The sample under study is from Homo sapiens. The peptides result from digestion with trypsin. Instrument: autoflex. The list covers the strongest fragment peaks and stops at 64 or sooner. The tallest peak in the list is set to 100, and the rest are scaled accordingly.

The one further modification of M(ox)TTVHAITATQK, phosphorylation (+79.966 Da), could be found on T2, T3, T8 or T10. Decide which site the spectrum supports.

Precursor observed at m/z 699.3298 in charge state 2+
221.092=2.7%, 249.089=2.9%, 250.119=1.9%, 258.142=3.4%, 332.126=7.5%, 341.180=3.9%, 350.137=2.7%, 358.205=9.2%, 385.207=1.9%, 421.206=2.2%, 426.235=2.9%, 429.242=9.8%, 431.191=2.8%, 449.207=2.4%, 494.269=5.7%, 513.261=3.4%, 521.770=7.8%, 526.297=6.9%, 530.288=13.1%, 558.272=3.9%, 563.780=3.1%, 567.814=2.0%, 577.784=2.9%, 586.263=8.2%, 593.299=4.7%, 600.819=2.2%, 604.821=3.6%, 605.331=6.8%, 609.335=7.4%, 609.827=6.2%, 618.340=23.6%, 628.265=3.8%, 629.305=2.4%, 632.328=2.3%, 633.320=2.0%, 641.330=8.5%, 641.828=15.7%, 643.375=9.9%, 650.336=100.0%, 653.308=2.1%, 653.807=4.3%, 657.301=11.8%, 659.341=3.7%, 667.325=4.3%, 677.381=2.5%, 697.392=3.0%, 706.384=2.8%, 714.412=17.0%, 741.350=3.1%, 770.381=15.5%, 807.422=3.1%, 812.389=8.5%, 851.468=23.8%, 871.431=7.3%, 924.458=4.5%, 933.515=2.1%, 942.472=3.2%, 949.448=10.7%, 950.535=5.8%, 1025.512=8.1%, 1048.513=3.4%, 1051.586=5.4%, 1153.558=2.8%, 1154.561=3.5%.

M(ox)TTVHAITAT(ph)QK, with T10 as the site. b8 at 871.431 and b9 at 942.472 can be explained by T10 but not by T8. Agreement with b6 at 657.301, b7 at 770.381 and y8 at 949.448 is found for T10 but not for T3. b6 at 657.301, b7 at 770.381 and y8 at 949.448: consistent with T10, not with T2.

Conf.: 99%
Explained peaks: 221.092 is a2 | 249.089 is b2 | 258.142 is y2-17 | 332.126 is b3-18 | 350.137 is b3 | 358.205 is y3-98 | 385.207 is b4-64 | 421.206 is a4 | 426.235 is y8-98^2 | 429.242 is y4-98 | 431.191 is b4-18 | 449.207 is b4 | 513.261 is b10-98^2 | 526.297 is y10-98^2 | 530.288 is y5-98 | 558.272 is a5 | 586.263 is b5 | 593.299 is b6-64 | 628.265 is y5 | 629.305 is a6 | 643.375 is y6-98 | 650.336 is prec-98^2 | 657.301 is b6 | 667.325 is prec-64^2 | 706.384 is b7-64 | 714.412 is y7-98 | 741.350 is y6 | 770.381 is b7 | 812.389 is y7 | 851.468 is y8-98 | 871.431 is b8 | 924.458 is b9-18 | 942.472 is b9 | 949.448 is y8 | 950.535 is y9-98 | 1025.512 is b10-98 | 1048.513 is y9 | 1051.586 is y10-98 | 1153.558 is b11-98 | 1154.561 is b11-98+i